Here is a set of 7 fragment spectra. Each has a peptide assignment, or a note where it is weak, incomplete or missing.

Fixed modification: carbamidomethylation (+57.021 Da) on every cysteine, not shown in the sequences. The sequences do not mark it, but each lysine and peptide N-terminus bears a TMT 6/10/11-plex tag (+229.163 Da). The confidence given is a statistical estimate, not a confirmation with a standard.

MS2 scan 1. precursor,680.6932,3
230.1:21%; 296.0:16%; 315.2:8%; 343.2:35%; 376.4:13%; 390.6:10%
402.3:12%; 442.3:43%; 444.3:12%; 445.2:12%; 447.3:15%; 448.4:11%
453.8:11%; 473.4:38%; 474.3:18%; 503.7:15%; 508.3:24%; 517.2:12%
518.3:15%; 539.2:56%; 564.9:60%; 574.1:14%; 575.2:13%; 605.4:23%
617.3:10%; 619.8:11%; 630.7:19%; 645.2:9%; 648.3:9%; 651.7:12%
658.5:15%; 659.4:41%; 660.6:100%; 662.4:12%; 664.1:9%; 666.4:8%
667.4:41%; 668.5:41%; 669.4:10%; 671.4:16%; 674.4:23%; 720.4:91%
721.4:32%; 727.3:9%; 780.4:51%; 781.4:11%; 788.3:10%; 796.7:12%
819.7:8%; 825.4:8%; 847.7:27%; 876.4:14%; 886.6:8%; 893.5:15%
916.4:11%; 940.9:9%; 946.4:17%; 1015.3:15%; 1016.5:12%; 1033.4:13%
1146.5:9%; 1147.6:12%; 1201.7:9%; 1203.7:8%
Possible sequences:
* CSQDPESLLLQHNLR with an M+1 precursor (confidence 99%)
Matched intensity: 52% | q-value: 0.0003
Peak identities:
  402.3 y3
  447.3 y7++
  503.7 y8++
  508.3 b7-H2O++
  517.2 b7++
  539.2 y4
  564.9 b8-H2O++
  574.1 b8++
  605.4 b3
  630.7 b9++
  660.6 y11++
  667.4 y5
  674.4 precursor-H2O+++
  720.4 b4
  721.4 b4 isotope
  780.4 y6
  781.4 y6 isotope
  819.7 b12++
  825.4 y14++
  876.4 b13++
  893.5 y7
  946.4 b6
  1033.4 b7
  1146.5 b8

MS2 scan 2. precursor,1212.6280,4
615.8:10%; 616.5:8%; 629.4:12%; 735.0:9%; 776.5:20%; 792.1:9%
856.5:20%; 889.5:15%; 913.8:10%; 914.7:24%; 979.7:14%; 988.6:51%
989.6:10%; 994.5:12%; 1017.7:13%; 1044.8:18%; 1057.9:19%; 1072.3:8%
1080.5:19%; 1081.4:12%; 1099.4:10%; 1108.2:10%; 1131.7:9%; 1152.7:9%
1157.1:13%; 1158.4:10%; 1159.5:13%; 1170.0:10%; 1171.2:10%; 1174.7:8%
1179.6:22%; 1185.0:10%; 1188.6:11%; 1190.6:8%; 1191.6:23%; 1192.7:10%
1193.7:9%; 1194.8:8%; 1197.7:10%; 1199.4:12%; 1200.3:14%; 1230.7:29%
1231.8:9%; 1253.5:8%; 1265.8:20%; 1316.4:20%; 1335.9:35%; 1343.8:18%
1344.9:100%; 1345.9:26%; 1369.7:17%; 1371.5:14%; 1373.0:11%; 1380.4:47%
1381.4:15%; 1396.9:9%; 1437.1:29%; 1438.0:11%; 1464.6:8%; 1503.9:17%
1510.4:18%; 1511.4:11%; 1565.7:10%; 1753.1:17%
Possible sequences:
* TNIAFLQNVLNN[+0.9840]QQFLAGTVDTQFIDENPELFQLRPAQNR (confidence 40%)
* TNIAFLQNVLN[+0.9840]NQQFLAGTVDTQFIDENPELFQLRPAQNR (confidence 35%)
* TNIAFLQNVLNNQQ[+0.9840]FLAGTVDTQFIDENPELFQLRPAQNR (confidence 10%)
* TNIAFLQNVLNNQ[+0.9840]QFLAGTVDTQFIDENPELFQLRPAQNR (confidence 10%)
Same sequence; the site is what is uncertain.
Peak identities for the first candidate:
  629.4 b4
  735.0 y12++
  776.5 b5
  792.1 y13++
  856.5 y14++
  889.5 b6
  988.6 b15++
  1017.7 b7
  1108.2 y18++
  1131.7 b8
  1200.3 b20-H2O++
  1230.7 b9
  1231.8 b9 isotope
  1265.8 y21++
  1316.4 y22++
  1335.9 y23-H2O++
  1343.8 b10
  1344.9 y23++
  1380.4 y24++
  1510.4 y26++
  1753.1 y30++

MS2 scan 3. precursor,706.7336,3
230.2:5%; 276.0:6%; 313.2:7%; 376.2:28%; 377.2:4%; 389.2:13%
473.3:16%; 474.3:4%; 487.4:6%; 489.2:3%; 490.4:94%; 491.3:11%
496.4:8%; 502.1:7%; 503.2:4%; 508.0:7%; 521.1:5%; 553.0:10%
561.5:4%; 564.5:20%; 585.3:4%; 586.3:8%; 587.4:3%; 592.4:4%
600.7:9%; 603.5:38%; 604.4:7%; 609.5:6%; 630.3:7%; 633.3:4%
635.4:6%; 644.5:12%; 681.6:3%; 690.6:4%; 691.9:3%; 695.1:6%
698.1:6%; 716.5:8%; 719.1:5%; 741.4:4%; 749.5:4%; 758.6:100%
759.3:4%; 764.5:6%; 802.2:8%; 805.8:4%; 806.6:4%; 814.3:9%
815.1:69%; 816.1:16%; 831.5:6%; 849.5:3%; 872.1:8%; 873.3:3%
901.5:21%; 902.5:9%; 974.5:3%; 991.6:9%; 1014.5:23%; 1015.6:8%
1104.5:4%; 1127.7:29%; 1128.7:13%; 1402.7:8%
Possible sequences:
* ASLEN[+0.9840]GVLLCDLINK (confidence 85%)
Precursor error: -0.9 ppm | Matched intensity: 79% | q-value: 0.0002
Peak identities:
  376.2 y1
  377.2 y1 isotope
  473.3 a3 or y2-NH3
  490.4 y2
  491.3 y2 isotope
  496.4 y6++
  508.0 b8++
  553.0 y7++
  564.5 b9++
  586.3 y3-NH3
  587.4 y3-NH3 isotope
  603.5 y3
  604.4 y3 isotope
  609.5 y8++
  630.3 b4
  635.4 b10-H2O++
  644.5 b10++
  716.5 y4
  749.5 b12-H2O++
  758.6 b12++
  802.2 b6
  815.1 b13++
  831.5 y5
  872.1 b14++
  901.5 b7
  902.5 b7 isotope
  974.5 y6-NH3
  991.6 y6
  1014.5 b8
  1015.6 b8 isotope
  1104.5 y7
  1127.7 b9
  1128.7 b9 isotope
  1402.7 b11

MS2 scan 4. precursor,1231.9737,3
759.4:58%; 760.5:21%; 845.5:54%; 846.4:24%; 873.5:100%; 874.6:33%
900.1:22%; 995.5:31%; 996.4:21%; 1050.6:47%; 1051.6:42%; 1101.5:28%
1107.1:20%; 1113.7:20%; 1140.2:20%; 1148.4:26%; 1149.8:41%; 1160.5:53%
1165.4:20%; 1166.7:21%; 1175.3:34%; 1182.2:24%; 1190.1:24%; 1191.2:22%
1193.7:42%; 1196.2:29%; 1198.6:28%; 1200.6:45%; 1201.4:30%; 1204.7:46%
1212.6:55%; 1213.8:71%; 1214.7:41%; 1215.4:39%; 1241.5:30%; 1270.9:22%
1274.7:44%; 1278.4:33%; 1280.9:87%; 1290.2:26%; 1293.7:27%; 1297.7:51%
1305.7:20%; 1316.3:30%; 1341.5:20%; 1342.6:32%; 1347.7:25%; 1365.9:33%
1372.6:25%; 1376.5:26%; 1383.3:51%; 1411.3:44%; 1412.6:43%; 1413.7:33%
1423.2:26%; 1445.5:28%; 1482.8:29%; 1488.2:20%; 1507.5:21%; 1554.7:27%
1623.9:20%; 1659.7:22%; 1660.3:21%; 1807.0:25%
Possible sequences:
* EEPLFPFNLDEFVTVDEVIEEVNPSQAK with an M+1 precursor (confidence 90%)
Matched intensity: 23% | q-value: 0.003
Peak identities:
  759.4 y5
  760.5 y5 isotope
  845.5 b5
  846.4 b5 isotope
  873.5 y6
  874.6 y6 isotope
  1101.5 y8
  1166.7 b18-H2O++
  1293.7 y21-H2O++
  1376.5 y22++
  1507.5 b24-H2O++
  1554.7 y25++ or y12-NH3
  1623.9 b26++
  1659.7 b27++ or y27-NH3++
  1807.0 b13

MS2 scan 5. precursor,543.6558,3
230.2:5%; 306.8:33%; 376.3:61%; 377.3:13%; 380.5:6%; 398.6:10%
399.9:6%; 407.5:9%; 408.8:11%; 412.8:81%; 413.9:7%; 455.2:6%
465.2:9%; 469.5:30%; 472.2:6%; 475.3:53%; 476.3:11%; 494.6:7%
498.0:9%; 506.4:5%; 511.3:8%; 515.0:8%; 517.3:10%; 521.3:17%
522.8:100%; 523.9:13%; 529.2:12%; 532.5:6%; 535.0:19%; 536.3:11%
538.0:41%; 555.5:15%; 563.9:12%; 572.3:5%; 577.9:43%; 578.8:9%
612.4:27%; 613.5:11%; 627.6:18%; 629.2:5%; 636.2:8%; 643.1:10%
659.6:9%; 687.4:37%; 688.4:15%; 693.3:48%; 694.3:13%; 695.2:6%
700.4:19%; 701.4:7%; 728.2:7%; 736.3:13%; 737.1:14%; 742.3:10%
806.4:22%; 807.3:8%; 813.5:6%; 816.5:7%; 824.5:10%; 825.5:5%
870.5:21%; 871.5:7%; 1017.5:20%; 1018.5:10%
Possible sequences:
* N[+0.9840]GLGQLGFHVK (confidence 95%)
Precursor error: +0.2 ppm | Matched intensity: 42% | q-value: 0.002
Peak identities:
  306.8 y3++
  376.3 y1
  377.3 y1 isotope
  380.5 y4++
  407.5 b6++
  408.8 y5++
  465.2 y6++
  475.3 y2
  476.3 y2 isotope
  538.0 precursor-H2O+++
  572.3 b4
  577.9 b9++
  612.4 y3
  613.5 y3 isotope
  627.6 b10++
  643.1 y10++
  700.4 b5
  701.4 b5 isotope
  813.5 b6
  816.5 y5
  870.5 b7
  871.5 b7 isotope
  1017.5 b8
  1018.5 b8 isotope

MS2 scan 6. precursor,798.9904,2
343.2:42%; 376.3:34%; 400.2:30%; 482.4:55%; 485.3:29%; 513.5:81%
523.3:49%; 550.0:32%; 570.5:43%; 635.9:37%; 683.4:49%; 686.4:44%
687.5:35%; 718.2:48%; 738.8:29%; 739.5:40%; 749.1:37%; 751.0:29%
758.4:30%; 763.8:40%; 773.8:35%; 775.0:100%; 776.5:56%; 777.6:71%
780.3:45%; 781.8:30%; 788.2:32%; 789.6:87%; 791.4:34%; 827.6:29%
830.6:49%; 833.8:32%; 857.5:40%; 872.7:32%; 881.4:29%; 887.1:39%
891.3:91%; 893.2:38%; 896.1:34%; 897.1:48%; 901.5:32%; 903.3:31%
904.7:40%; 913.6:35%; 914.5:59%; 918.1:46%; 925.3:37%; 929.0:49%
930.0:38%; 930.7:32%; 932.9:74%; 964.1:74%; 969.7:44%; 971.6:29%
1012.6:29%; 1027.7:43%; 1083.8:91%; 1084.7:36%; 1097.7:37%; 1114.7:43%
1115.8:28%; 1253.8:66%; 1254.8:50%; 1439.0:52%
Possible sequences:
* LGLGISSGTVPIPR with an M+1 precursor (confidence 99%)
Matched intensity: 32% | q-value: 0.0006
Peak identities:
  343.2 b1
  400.2 b2
  482.4 y4
  485.3 a3
  513.5 b3
  570.5 b4
  683.4 b5
  739.5 y7
  789.6 precursor-H2O++
  857.5 b7
  913.6 y9
  914.5 b8
  1083.8 y11
  1084.7 y11 isotope
  1114.7 b10
  1115.8 b10 isotope
  1253.8 y13
  1254.8 y13 isotope

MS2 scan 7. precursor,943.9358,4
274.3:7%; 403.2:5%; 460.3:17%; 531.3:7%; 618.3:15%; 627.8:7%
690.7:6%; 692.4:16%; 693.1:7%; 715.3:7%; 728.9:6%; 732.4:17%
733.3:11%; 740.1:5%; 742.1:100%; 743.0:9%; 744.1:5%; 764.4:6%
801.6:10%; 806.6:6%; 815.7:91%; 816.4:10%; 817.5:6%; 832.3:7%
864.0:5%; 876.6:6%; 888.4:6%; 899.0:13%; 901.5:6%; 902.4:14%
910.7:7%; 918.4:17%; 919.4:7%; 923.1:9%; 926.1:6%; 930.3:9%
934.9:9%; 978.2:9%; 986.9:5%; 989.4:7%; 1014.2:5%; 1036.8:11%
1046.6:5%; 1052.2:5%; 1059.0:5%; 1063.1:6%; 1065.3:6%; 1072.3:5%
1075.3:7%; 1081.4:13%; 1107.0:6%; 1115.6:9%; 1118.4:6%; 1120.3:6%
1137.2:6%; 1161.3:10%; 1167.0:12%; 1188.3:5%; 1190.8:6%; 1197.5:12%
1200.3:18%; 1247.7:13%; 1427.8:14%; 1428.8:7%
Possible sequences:
* GTQHSLCIQEVFPEDTGTYTCEAWNSAGEVR with an M+1 precursor (confidence 99%)
Matched intensity: 55% | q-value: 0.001
Peak identities:
  274.3 y2
  403.2 y3
  460.3 y4
  531.3 y5
  618.3 y6
  627.8 b9++
  692.4 b10++
  715.3 y7-NH3
  732.4 y7
  742.1 b11++
  815.7 b12++
  864.0 b13++
  918.4 y8
  919.4 y8 isotope
  989.4 y9
  1036.8 b16++
  1065.3 b17++
  1115.6 b18++
  1118.4 y10
  1197.5 b19++
  1247.7 b20++
  1427.8 b23++

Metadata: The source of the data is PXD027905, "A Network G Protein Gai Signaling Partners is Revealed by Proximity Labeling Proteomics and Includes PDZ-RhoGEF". Sample organism: Homo sapiens. Proteolytic enzyme: trypsin. Spectra from Orbitrap Fusion, fragmentation method CID. Fragments were measured at unit resolution, so match them within 0.5 m/z.